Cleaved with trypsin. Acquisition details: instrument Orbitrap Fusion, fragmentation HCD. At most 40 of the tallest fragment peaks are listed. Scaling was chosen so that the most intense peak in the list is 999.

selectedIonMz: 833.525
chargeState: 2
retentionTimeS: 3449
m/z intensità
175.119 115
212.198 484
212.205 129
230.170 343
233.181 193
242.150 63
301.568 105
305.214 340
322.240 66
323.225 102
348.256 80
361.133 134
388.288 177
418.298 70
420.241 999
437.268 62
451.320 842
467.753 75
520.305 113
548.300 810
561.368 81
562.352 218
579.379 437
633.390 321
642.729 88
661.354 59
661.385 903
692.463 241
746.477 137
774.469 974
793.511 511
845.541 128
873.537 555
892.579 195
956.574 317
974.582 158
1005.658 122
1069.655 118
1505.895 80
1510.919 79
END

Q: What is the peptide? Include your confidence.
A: (tmtpro)-DQLLVTIQK(tmtpro) (almost certain, 99%)

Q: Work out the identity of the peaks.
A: 451.320 (y1), 579.379 (y2), 692.463 (y3), 793.511 (y4), 892.579 (y5), 1005.658 (y6), 420.241 (b1), 548.300 (b2), 661.385 (b3), 774.469 (b4), 873.537 (b5), 974.582 (b6), 561.368 (y2-H2O), 562.352 (y2-NH3), 956.574 (b6-H2O), 1069.655 (b7-H2O), 520.305 (a2), 633.390 (a3), 746.477 (a4), 845.541 (a5), 242.150 (int(QL)), 305.214 (cleaved tag)